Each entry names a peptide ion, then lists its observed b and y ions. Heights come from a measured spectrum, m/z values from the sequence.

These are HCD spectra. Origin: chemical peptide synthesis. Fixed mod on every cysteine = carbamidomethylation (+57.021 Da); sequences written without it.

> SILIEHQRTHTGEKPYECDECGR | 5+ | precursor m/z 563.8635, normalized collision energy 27
201.123 <100> = b2
797.006 <47> = y19+++
392.171 <28> = y3
521.214 <23> = y4
753.992 <22> = y18+++
636.241 <16> = y5
708.306 <12> = y17+++
314.207 <12> = b3
232.140 <12> = y2
796.271 <10> = y6
765.699 <9> = b19+++
593.219 <9> = y9++
750.298 <8> = y12++
800.822 <7> = y13++
834.701 <6> = y20+++
608.333 <6> = b10++
398.639 <4> = y6++
175.119 <3> = y1

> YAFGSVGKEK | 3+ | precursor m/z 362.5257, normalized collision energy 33
461.272 <100> = y4
704.394 <99> = y7
276.155 <32> = y2
560.340 <30> = y5
647.372 <29> = y6
235.108 <22> = b2
147.113 <19> = y1
404.250 <18> = y3
426.235 <15> = y8++
352.701 <12> = y7++
324.190 <9> = y6++
280.674 <7> = y5++
851.462 <5> = y8
231.140 <2> = y4++
461.753 <1> = y9++
439.198 <1> = b4
382.176 <1> = b3
526.230 <1> = b5
202.629 <1> = y3++

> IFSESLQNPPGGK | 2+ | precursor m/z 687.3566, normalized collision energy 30
455.261 <100> = y5
1113.553 <53> = y11
1113.557 <53> = b10
261.156 <40> = y3
261.160 <40> = b2
569.304 <29> = y6
358.208 <26> = y4
897.479 <22> = y9
697.363 <13> = y7
810.447 <12> = y8
1026.521 <11> = y10
348.192 <9> = b3
1260.622 <9> = y12
147.113 <7> = y1
204.134 <4> = y2
630.815 <3> = y12++
677.350 <3> = b6
513.764 <3> = y10++

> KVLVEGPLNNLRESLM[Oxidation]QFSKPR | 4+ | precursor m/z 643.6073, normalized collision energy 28
782.086 <100> = y20+++
711.369 <86> = y18+++
668.355 <79> = y17+++
744.392 <65> = y19+++
487.299 <47> = y4
649.347 <46> = y16+++
1002.028 <33> = y17++
1066.549 <30> = y18++
634.367 <30> = y5
228.171 <28> = b2
815.109 <27> = y21+++
831.981 <26> = b15++
868.449 <22> = y14++
762.426 <21> = y6
175.119 <20> = y1
905.498 <19> = b16++
440.323 <17> = b4
775.438 <17> = b14++
341.255 <16> = b3
973.517 <14> = y16++
626.387 <13> = b6
272.172 <12> = y2
969.527 <11> = b17++
455.234 <10> = y7++
569.366 <10> = b5
909.461 <8> = y7
317.687 <8> = y5++
400.267 <8> = y3
604.001 <8> = b16+++
1116.084 <7> = y19++
697.864 <6> = y11++
579.302 <5> = y14+++
616.996 <5> = y15+++
767.419 <5> = b20+++
667.401 <5> = b12++
381.716 <4> = y6++
555.292 <4> = y9++
517.295 <4> = b14+++
511.776 <4> = y8++

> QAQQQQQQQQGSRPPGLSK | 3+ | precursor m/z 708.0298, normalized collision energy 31
898.510 <100> = y9
598.356 <73> = y6
769.905 <56> = y14++
705.876 <54> = y13++
1026.569 <52> = y10
328.162 <51> = b3
833.935 <50> = y15++
234.145 <48> = y2
200.103 <47> = b2
897.964 <43> = y16++
641.847 <40> = y12++
449.759 <38> = y9++
577.817 <34> = y11++
1154.628 <33> = y11
961.993 <31> = y17++
513.788 <30> = y10++
147.113 <25> = y1
1282.686 <18> = y12
944.972 <17> = b17++
997.512 <15> = y18++
456.220 <14> = b4
841.489 <14> = y8
754.457 <10> = y7
501.303 <9> = y5
1410.745 <8> = y13
584.279 <8> = b5
712.337 <7> = b6
377.732 <7> = y7++
347.229 <6> = y3
988.488 <4> = b18++
421.248 <4> = y8++

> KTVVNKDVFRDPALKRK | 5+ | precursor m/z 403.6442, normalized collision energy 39
147.113 <100> = y1
356.745 <33> = y6++
712.483 <31> = y6
303.214 <27> = y2
672.891 <25> = y11++
431.309 <25> = y3
544.393 <24> = y4
615.430 <20> = y5
565.843 <10> = y9++
329.218 <9> = b3
542.330 <9> = b5
230.150 <7> = b2
736.938 <7> = y12++
793.960 <6> = y13++
272.700 <6> = y4++
467.261 <6> = b12+++
308.219 <3> = y5++

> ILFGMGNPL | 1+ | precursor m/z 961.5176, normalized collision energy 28
229.155 <100> = y2
733.370 <71> = b7
735.349 <36> = y7
619.327 <21> = b6
588.281 <20> = y6
431.265 <14> = b4
343.198 <12> = y3
227.175 <11> = b2
562.306 <10> = b5
374.244 <9> = b3

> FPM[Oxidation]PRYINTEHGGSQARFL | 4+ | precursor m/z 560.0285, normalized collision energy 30
697.346 <100> = y18+++
615.983 <50> = y16+++
664.995 <39> = y17+++
835.442 <27> = y8
486.754 <26> = y9++
132.102 <17> = y1
778.421 <9> = y7
245.128 <7> = b2
721.399 <6> = y6
634.367 <6> = y5
658.821 <6> = y12++
972.501 <5> = y9
633.303 <3> = b10++
468.224 <3> = b11+++
506.238 <3> = b13+++
601.799 <3> = y11++
923.471 <3> = y16++
279.170 <3> = y2
435.271 <3> = y3
645.318 <2> = b5
577.935 <2> = b15+++
583.632 <2> = y15+++
218.139 <1> = y3++
392.164 <1> = b3
361.203 <1> = y6++
461.236 <1> = b7++

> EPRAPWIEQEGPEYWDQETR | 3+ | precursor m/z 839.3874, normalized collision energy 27
834.374 <100> = y6
1280.554 <82> = y10
1223.533 <74> = y9
850.457 <70> = b7
997.437 <69> = y7
612.270 <66> = y9++
648.295 <58> = y5
533.268 <39> = y4
979.500 <39> = b8
737.373 <38> = b6
640.781 <33> = y10++
1293.622 <31> = b11
1107.558 <28> = b9
1236.601 <27> = b10
1409.597 <24> = y11
1126.480 <24> = y8
276.167 <21> = y2
175.119 <20> = y1
227.103 <19> = b2
490.253 <14> = b8++
554.283 <12> = b9++
405.209 <12> = y3
618.804 <12> = b10++
760.362 <10> = b13++
841.894 <8> = b14++
1537.655 <7> = y12
1666.698 <6> = y13
383.204 <5> = b3
647.315 <5> = b11++